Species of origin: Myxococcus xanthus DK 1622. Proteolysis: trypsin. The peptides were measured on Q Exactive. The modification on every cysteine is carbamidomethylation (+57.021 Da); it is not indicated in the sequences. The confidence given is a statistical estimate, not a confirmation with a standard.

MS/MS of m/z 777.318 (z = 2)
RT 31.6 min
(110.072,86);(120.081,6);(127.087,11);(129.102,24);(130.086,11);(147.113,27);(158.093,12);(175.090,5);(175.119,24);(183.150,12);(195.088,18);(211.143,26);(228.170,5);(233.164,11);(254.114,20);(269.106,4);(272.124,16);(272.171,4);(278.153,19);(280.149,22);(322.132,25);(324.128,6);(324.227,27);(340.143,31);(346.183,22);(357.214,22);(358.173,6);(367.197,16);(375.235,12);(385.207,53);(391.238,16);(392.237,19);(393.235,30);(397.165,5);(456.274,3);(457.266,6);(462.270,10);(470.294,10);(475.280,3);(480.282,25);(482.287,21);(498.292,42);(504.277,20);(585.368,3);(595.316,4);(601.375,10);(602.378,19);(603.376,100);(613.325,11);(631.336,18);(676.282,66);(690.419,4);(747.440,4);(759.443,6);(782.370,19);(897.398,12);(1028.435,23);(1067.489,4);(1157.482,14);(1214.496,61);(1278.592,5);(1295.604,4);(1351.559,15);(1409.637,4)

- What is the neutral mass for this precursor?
  1552.621 Da; that is (m/z − 1.00728) times 2.

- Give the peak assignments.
  y1 +R at 175.12; y3 +SL at 375.24; y4 +E at 504.28; y6 +YD at 782.37; y7 +D at 897.40; y8 +M at 1028.44; y9 +E at 1157.48; y10 +G at 1214.50; y11 +H at 1351.56; y11²⁺ at 676.28; b3 +AMH at 340.14; b4 +G at 397.17; y1-NH3 at 158.09; b3-H2O at 322.13; a2 at 175.09; int. HGE at 324.13; imm(H) at 110.07

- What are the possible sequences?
  AMHGEMDYDESLR [almost certain]

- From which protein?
  Phosphoserine phosphatase (serB, Q1DDC4), residues 216 to 228.

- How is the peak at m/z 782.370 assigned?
  m/z 782.370: y6, the last 6 residues (YDESLR), charge 1+.